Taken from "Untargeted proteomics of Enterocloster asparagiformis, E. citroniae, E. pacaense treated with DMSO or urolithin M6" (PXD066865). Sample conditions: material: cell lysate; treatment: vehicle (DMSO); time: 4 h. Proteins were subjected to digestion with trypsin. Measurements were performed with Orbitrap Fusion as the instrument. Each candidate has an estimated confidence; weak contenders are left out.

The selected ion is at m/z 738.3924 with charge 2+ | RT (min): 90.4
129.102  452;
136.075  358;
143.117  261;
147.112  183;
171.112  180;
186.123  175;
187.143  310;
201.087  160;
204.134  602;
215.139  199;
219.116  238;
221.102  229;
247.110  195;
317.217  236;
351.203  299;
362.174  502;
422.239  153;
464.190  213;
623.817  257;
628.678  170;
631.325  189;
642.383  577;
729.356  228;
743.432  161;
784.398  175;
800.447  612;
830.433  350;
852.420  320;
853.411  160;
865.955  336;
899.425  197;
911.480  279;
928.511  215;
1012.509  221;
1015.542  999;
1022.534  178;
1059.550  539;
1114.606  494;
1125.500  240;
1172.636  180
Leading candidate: TLM[Oxidation]VSQGTPDLLGK - confident
Theoretical neutral mass: 1474.7701 Da | Mass error: +0.1 ppm | Explained intensity: 59% | Cleavages seen: 10 of 13 | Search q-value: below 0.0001 | Measured neutral mass: 1474.770 Da | Residues whose order the peaks leave open: T1-L2, P9-L11
What each peak is:
y1 147.112
y2 204.134
y3 317.217
y6 642.383
y7 743.432
y8 800.447
y9 928.511
y10 1015.542
y11 1114.606
y12 2+ 631.325
b2 215.139
b3 362.174
y1-H2O 129.102
y2-H2O 186.123
y9-NH3 911.480
a2 187.143
internal LG-CO 143.117
internal LG 171.112
internal M[Oxidation]V-CO 219.116
internal M[Oxidation]V 247.110